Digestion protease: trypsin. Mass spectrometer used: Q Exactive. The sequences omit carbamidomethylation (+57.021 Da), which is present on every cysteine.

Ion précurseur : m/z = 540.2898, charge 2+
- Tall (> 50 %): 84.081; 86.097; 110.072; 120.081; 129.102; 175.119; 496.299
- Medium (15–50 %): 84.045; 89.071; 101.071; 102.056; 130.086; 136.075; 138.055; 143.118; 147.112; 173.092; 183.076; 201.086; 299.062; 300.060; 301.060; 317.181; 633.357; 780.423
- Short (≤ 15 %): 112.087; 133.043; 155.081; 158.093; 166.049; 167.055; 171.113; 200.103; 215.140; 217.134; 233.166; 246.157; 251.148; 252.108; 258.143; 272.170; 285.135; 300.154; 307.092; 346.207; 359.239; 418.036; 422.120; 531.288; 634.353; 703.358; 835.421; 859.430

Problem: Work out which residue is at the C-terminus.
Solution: Arginine, written R.

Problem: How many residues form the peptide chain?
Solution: Number of residues: 9.

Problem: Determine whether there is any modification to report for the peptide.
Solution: No, there is none to report.

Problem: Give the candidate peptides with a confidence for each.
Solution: EAVFHHLAR
How sure: 0.99

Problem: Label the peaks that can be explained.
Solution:
86.10,imm L/I
110.07,imm H
175.12,y1
120.08,imm F
496.30,y4
201.09,b2
633.36,y5
183.08,b2-H2O
143.12,AV-CO internal
102.06,a1
84.05,imm E-H2O
780.42,y6
317.18,y5(2+)
173.09,a2
112.09,imm R-NH3
246.16,y2
300.15,b3
359.24,y3
251.15,HL internal
171.11,AV internal
158.09,y1-NH3
531.29,prec-H2O(2+)
285.14,FH internal

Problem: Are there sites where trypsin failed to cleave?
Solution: Zero.

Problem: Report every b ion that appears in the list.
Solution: b2 and b3.

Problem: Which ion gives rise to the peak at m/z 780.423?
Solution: The peak at m/z 780.423 belongs to y6, i.e. the last 6 residues (FHHLAR), charge 1+.